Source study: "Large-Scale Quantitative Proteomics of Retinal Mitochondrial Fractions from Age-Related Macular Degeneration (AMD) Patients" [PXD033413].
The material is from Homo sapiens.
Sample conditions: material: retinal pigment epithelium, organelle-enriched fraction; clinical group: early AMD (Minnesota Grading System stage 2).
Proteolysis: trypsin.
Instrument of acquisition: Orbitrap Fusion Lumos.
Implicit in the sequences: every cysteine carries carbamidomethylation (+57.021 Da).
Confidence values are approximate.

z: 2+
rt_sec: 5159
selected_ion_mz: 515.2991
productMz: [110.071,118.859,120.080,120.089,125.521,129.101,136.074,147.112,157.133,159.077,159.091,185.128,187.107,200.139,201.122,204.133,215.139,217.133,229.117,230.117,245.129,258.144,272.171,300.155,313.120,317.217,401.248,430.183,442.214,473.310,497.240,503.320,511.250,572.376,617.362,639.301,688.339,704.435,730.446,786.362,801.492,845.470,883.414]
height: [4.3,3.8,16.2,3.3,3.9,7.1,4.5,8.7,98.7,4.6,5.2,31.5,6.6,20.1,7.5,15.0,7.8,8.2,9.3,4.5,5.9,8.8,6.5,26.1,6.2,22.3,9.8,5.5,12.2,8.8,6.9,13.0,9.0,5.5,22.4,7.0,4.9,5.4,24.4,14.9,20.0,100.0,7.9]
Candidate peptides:
- ALDLNSVLGK [0.99]
PTMs: none | Formula: C45H80N12O15 | Precursor error: -2.9 ppm | Matched intensity: 63% | Backbone bonds with an ion: 7 of 9 | Observed mass: 1028.584 Da
Annotated peaks: y1 (147.112), y2 (204.133), y3 (317.217), y5 (503.320), y6 (617.362), y7 (730.446), y8 (845.470), b2 (185.128), b3 (300.155), y1-H2O (129.101), y2-NH3 (187.107), a2 (157.133), int(LD-CO) (201.122), int(LD) (229.117)